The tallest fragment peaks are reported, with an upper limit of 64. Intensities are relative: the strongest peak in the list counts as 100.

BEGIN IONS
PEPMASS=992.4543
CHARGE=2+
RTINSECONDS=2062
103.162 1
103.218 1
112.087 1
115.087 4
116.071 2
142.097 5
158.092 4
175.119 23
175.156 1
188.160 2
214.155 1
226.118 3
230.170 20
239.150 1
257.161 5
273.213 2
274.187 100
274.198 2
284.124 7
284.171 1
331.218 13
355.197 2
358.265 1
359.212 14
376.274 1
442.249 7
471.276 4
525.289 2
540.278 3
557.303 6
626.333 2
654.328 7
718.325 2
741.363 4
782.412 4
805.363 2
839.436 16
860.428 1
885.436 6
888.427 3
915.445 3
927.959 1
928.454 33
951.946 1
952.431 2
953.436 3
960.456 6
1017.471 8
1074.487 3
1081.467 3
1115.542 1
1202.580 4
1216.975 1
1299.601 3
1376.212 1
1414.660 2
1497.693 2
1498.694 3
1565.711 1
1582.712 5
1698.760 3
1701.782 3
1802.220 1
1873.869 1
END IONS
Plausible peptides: {"(+229.16)-EM(+15.99)M(+15.99)ESFEGPQPADVR": "99%"}
Formula: C80[13C]4H131N20[15N]O30S2
Calculated mass: 1982.8917 Da
Precursor error: +1.2 ppm
Intensity explained: 65%
Bond coverage: 8 of 14
From protein: RNA-binding protein 5 (Rbm5, Q91YE7)
Organism: Mus musculus
Precursor neutral mass: 1982.894 Da
Residues whose order the peaks leave open: M2-E4, F6-E7, P9-Q10, P11-D13
Annotation:
  112.087 imm. R-NH3
  158.092 y(1)-NH3
  175.119 y(1)
  226.118 internal PQ
  230.170 intact tag
  257.161 y(2)-NH3
  274.187 y(2)
  284.124 internal EGP
  331.218 a(1)
  359.212 b(1)
  442.249 b(2)-CH4SO
  540.278 y(5)-NH3
  557.303 y(5)
  718.325 b(4)-CH4SO
  782.412 y(7)
  805.363 b(5)-CH4SO
  839.436 y(8)
  952.431 b(6)-CH4SO
  960.456 parent-CH4SO 2+
  1081.467 b(7)-CH4SO
  1115.542 y(10)
  1202.580 y(11)
  1414.660 y(13)-CH4SO

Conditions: The biological source of the sample is Mus musculus. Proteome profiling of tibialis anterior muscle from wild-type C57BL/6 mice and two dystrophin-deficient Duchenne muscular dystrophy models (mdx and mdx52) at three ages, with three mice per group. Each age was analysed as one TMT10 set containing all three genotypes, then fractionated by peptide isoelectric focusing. Sample details: strain: C57BL/6 background; material: tibialis anterior muscle; health: mixed: healthy and Duchenne muscular dystrophy models; time: 16 weeks of age; multiplexed genotypes: wild type, mdx, mdx52 (3 mice each); fraction: IEF fraction 14. The proteins were cleaved with trypsin. Spectra were acquired by HCD fragmentation; the instrument was Q Exactive.